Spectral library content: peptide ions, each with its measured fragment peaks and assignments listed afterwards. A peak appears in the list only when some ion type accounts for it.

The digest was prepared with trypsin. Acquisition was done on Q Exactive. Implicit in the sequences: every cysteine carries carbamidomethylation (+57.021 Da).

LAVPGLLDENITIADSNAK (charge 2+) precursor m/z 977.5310
[127.087,13] <internal PG-CO>;[129.103,20] <y1-H2O>;[130.086,14] <y1-NH3>;[147.113,13] <y1>;[155.082,83] <internal PG>;
[157.134,30] <a2>;[185.129,79] <b2>;[197.130,5] <internal VP>;[199.181,5] <internal LL-CO>;[200.140,3] <y2-H2O>;
[201.124,4] <y2-NH3>;[215.139,5] <internal IT>;[218.150,18] <y2>;[227.176,5] <internal LL>;[228.134,3] <internal NI>;
[229.119,4] <internal LD>;[244.092,5] <internal EN>;[245.078,3] <internal DE>;[254.149,3] <internal VPG>;[268.166,100] <internal AVP>;
[284.197,5] <b3>;[315.168,5] <y3-NH3>;[332.194,10] <y3>;[353.255,25] <a4>;[357.177,3] <internal ENI>;
[359.118,6] <internal DEN>;[381.251,26] <b4>;[388.146,3] <internal ADSN>;[402.204,5] <y4-NH3>;[419.225,41] <y4>;
[472.205,4] <internal LDEN>;[496.279,44] <internal PGLLD>;[534.251,17] <y5>;[605.290,56] <y6>;[625.315,5] <internal PGLLDE>;
[718.373,32] <y7>;[819.421,63] <y8>;[932.505,15] <y9>;[1046.541,21] <y10>;[1175.581,27] <y11>;
[1403.702,19] <y13>;[1670.864,43] <y16>
Confidence: 0.99